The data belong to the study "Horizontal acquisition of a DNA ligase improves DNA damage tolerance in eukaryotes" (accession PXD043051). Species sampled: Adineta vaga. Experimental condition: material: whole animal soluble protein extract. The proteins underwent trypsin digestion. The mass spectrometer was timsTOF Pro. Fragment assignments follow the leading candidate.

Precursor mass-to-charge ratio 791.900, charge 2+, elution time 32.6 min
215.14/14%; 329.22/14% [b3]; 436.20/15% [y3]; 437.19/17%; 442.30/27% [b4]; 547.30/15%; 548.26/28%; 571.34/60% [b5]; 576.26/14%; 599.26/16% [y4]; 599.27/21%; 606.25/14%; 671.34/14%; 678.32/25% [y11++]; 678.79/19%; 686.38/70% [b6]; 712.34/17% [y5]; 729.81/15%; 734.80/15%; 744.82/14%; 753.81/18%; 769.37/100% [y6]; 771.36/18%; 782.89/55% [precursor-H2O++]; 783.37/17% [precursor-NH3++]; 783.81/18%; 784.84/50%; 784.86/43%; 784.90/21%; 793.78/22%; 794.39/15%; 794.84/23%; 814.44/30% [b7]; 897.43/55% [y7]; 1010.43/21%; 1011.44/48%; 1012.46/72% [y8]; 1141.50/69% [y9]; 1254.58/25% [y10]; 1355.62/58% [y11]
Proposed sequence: KVTLEDQGLYTC[+57.0215]R, 99%
Chemical formula: C67H111N19O23S | Intensity explained: 59% | Cleavages seen: 9 of 12 | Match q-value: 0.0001 | Precursor neutral mass: 1581.785 Da